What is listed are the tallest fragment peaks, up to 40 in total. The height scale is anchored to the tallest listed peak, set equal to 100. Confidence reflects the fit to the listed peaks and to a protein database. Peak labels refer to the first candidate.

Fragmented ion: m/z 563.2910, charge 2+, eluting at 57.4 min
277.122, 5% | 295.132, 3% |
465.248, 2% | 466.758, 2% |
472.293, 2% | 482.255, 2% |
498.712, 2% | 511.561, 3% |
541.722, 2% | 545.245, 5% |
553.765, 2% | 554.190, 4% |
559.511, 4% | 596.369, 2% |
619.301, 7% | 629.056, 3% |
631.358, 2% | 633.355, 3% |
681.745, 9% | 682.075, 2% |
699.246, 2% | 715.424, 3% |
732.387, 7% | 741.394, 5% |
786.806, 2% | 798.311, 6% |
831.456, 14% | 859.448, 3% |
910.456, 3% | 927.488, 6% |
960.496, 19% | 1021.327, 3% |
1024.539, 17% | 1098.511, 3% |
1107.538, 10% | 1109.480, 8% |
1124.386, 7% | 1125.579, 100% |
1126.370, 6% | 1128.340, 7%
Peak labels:
- y2, 295.13
- y6, 741.39
- y7, 927.49
- y8, 1024.54
- b4, 482.26
- b5, 619.30
- b6, 732.39
- b7, 831.46
- b8, 960.50
- y2-H2O, 277.12
- p, 1125.58
Call: TPWPHIVEF, 0.99
Species: Homo sapiens
Precursor neutral mass: 1124.567 Da

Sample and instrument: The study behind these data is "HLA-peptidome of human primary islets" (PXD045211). Sampled organism(s): Homo sapiens. Sample details: material: pancreatic islets; clinical group: non-diabetic donor; treatment: none (untreated); extract: HLA class I-bound peptides (W6/32 immunoprecipitation). No protease digestion was performed before the peptides were measured. Data acquired on timsTOF SCP.